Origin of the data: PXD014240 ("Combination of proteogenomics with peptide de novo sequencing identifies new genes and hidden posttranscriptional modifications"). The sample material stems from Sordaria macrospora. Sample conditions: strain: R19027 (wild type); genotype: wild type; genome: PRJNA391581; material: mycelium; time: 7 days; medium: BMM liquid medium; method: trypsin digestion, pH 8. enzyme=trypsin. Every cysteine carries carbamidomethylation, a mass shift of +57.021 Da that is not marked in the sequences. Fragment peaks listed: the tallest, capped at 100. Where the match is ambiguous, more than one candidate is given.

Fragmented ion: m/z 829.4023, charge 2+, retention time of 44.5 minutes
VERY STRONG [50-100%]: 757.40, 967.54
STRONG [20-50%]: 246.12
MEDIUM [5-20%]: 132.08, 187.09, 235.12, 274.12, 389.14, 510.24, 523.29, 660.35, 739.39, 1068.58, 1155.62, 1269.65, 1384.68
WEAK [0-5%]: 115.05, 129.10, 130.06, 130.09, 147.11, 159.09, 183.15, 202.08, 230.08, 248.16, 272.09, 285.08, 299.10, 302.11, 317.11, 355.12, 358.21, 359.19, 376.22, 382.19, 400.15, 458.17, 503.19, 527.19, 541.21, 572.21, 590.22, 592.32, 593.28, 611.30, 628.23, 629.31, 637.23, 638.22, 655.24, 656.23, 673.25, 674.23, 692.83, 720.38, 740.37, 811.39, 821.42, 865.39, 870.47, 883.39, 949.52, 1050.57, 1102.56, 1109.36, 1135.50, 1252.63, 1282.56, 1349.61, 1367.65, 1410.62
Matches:
#1 SWDNSTPIPHFQTK (high)
Formula: C75H108N20O23 | Precursor mass error: +0.3 ppm | Share of listed intensity explained: 85% | Bonds covered: 12 of 13 | Organism: Sordaria macrospora | Measured neutral mass: 1656.790 Da | Order not fixed by the main ion series: S1-W2
Interpreted peaks: y6 = 757.40, y8 = 967.54, a2 = 246.12, b2 = 274.12, y9 = 1068.58, y4 = 523.29, y12 = 1384.68, b3 = 389.14, y10 = 1155.62, y11 = 1269.65, y6-H2O = 739.39, internal-PH = 235.12, y5 = 660.35, internal-PHFQ = 510.24, y2 = 248.16, y12-NH3 = 1367.65, immonium W = 159.09, b4 = 503.19, y3 = 376.22, b5 = 590.22, internal-DN = 230.08, y8-H2O = 949.52, b6-H2O = 673.25, y7 = 870.47, internal-WD = 302.11, internal-PIPHF = 592.32, internal-PIPHFQ = 720.38, b12 = 1410.62, y3-H2O = 358.21, internal-DNS = 317.11, internal-PHF = 382.19, y3-NH3 = 359.19, b5-H2O = 572.21, internal-NS = 202.08, y9-H2O = 1050.57, b10 = 1135.50, internal-PHFQT = 611.30, internal-DNS-H2O = 299.10, y6-NH3 = 740.37, y1-H2O = 129.10, y11-NH3 = 1252.63, y1-NH3 = 130.09, b8-H2O = 883.39, y1 = 147.11